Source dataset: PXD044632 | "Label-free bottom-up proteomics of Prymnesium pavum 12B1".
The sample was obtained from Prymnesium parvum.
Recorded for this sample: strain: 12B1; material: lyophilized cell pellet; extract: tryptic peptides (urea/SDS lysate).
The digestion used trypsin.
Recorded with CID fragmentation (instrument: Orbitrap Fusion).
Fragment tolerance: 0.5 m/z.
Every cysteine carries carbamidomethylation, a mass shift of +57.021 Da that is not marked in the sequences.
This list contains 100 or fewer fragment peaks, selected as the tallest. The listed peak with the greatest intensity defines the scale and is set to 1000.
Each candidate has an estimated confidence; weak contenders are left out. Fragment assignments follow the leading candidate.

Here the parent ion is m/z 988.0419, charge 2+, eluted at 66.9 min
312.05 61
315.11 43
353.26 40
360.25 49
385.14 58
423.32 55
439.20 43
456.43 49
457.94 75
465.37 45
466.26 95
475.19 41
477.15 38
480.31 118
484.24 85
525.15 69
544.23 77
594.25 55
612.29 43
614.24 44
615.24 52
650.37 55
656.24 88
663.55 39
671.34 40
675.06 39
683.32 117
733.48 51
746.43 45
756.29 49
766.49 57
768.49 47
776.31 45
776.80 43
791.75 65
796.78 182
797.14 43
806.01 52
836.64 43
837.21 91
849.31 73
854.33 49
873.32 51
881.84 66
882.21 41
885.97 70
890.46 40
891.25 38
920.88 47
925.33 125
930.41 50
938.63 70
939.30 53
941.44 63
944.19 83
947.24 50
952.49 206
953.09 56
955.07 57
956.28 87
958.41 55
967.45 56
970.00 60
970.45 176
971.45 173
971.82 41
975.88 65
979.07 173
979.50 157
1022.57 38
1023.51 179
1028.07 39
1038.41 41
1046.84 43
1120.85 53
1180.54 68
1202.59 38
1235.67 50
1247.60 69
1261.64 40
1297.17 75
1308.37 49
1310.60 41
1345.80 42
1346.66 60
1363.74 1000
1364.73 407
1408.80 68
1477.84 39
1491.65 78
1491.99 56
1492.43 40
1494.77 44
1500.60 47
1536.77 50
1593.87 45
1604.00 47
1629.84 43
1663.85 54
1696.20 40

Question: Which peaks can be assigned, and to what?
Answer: y3 (423.32); y4 (480.31); y9 (1023.51); y12 (1363.74); y13 (1491.65); y14(2+) (796.78); y15 (1663.85); b3 (312.05); b5 (484.24); b6 (612.29); b8 (837.21); b9 (952.49); b13 (1408.80); y12-17 (1346.66); b5-18 (466.26); b6-18 (594.25); b14-18 (1477.84); p-18(2+) (979.07); y12 isotope (1364.73)

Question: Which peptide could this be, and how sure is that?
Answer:
  IVVATKPQDNTQLSGLYK 99%

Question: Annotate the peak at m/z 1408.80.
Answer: The peak at m/z 1408.80 comes from b13, that is, the first 13 residues (IVVATKPQDNTQL), charge 1+.